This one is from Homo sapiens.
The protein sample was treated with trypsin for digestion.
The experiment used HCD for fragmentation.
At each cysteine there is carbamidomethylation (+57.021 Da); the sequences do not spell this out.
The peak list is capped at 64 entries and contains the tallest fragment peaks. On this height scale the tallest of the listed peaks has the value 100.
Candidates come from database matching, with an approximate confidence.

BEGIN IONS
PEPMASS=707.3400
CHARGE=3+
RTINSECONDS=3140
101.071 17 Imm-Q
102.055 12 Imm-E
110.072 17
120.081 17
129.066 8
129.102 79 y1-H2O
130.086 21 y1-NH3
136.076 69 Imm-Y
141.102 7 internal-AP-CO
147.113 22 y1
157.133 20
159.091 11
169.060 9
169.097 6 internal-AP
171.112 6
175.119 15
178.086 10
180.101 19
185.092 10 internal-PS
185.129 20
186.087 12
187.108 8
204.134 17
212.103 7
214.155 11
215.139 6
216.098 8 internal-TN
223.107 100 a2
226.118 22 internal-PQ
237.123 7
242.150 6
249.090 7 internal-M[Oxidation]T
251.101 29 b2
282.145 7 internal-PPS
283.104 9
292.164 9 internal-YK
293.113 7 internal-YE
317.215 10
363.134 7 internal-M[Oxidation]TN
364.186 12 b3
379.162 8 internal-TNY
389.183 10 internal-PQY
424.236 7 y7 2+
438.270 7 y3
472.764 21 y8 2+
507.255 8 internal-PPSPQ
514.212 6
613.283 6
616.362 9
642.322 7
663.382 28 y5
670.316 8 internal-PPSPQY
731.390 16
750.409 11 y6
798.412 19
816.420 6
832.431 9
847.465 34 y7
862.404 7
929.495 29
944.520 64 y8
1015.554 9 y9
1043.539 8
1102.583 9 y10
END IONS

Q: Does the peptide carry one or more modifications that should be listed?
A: Yes. What should be reported: oxidation on M4.

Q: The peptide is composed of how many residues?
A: Peptide length = 18 residues.

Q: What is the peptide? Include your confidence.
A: {"SYLM[Oxidation]TNYESAPPSPQYKK": 0.99}

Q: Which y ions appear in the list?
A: y1, y3, y5, y6, y7, y8, y9 and y10.

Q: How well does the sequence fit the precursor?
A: The calculated m/z equals 707.3383; accordingly, the error equals +2.3 ppm.